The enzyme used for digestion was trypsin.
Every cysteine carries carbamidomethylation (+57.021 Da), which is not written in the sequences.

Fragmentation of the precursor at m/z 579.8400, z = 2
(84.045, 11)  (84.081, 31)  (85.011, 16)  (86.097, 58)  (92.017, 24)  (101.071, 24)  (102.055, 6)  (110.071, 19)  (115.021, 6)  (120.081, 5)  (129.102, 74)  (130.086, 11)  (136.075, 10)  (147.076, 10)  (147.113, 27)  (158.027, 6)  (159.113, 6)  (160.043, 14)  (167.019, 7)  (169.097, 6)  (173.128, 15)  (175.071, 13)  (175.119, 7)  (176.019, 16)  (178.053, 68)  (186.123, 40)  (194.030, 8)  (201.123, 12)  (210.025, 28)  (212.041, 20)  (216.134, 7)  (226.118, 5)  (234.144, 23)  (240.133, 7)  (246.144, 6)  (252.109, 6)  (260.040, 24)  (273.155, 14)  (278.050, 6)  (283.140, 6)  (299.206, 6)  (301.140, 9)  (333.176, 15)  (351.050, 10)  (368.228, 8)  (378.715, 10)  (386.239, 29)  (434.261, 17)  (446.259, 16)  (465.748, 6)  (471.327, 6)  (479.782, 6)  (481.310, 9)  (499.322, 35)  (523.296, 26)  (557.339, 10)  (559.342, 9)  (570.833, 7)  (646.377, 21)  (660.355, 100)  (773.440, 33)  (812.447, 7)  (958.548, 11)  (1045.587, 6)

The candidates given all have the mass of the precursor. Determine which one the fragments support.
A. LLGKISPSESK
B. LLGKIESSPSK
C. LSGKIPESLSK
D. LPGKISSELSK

LSGKIPESLSK, option C. Matches (b and y ions) = 4 for A, 4 for B, 13 for C and 6 for D.

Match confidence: firm
Fragment assignments:
  147.113 y1
  234.144 y2
  434.261 y4
  660.355 y6
  773.440 y7
  958.548 y9
  479.782 y9^2
  1045.587 y10
  523.296 y10^2
  201.123 b2
  386.239 b4
  499.322 b5
  812.447 b8
  129.102 y1-H2O
  130.086 y1-NH3
  216.134 y2-H2O
  378.715 y7-NH3^2
  240.133 b3-H2O
  368.228 b4-H2O
  481.310 b5-H2O
  173.128 a2
  471.327 a5
  570.833 p-H2O^2
  186.123 internal GK
  273.155 internal SGK
  299.206 internal GKI
  84.045 immonium E-H2O
  84.081 immonium K-NH3
  86.097 immonium L/I
  102.055 immonium E